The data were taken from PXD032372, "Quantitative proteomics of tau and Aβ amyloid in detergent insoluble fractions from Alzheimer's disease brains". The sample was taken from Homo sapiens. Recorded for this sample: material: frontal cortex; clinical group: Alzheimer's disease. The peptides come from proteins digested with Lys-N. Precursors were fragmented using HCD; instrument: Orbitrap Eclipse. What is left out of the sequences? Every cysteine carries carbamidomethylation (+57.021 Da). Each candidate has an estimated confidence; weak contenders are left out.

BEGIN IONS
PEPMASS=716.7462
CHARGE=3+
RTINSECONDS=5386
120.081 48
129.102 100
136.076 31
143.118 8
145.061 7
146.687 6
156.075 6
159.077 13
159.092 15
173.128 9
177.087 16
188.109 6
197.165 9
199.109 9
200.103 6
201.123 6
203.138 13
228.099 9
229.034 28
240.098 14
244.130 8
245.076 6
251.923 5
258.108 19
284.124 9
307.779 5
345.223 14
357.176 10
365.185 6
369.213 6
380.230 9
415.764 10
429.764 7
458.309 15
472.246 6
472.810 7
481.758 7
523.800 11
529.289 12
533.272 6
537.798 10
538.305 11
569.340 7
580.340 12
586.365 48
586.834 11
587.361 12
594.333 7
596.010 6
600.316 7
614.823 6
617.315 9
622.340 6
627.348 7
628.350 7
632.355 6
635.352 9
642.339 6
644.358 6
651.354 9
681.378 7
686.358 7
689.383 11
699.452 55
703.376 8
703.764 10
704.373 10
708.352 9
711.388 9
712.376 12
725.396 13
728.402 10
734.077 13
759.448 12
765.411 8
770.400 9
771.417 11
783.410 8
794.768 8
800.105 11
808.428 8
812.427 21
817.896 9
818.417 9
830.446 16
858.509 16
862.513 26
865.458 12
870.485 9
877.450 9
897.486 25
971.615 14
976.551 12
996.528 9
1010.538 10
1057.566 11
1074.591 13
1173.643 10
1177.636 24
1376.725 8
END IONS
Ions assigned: y3 +RGI 345.22, y4 +I 458.31, y5 +Q 586.37, y6 +L 699.45, y7 +Y 862.51, y8 +N 976.55, y10 +SN 1177.64, b2 +KD 244.13, b6 759.45, b6^2 380.23, b7 +V 858.51, b7^2 429.76, b8 +L 971.62, b10^2 +SN 586.83, b12^2 +NY 725.40, y5-NH3 569.34, b5-H2O 628.35, b11-NH3^2 635.35, imm F 120.08, imm Y 136.08
Proposed peptides:
* KDVRFIVLSNNYLQIRGI (confident)
Elemental formula: C98H162N28O26
Calculated monoisotopic mass: 2147.2215 Da
Mass error: -2.2 ppm
Matched intensity: 31%
From protein: Neural cell adhesion molecule 1 (NCAM1, P13591)
Precursor neutral mass: 2147.217 Da